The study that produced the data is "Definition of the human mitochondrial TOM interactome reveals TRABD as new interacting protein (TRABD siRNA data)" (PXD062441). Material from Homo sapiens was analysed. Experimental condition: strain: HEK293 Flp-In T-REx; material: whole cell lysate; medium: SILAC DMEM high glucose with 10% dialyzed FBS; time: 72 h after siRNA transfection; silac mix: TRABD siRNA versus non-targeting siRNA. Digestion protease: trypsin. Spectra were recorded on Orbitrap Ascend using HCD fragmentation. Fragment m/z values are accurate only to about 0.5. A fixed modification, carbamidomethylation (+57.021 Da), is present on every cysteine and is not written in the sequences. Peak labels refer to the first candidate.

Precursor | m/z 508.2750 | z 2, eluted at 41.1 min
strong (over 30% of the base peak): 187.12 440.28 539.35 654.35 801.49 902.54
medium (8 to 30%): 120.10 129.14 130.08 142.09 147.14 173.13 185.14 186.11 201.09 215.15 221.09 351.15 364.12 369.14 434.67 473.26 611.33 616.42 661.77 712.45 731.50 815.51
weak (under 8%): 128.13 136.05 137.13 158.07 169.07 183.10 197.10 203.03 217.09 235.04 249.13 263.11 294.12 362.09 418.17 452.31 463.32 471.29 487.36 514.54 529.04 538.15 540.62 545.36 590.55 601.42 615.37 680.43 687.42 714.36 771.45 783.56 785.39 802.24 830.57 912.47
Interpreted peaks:
  185.14 y1 +R[+10.0083]
  369.14 y3 +PS
  440.28 y4 +A
  539.35 y5 +V
  654.35 y6 +D
  801.49 y7 +F
  902.54 y8 +T
  215.15 b2 +IT
  362.09 b3 +F
  351.15 y3-H2O
  197.10 b2-H2O
  187.12 a2
  120.10 imm. F
Sequences that fit: {"ITFDVAPSR[+10.0083]": "99%"}
Modified residues: a heavy SILAC label on R9 | Molecular formula: C39[13C]6H72N8[15N]4O14 | Calculated mass: 1014.5374 Da | Error: -1.9 ppm | Share of listed intensity explained: 53% | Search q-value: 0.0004 | Measured neutral mass: 1014.535 Da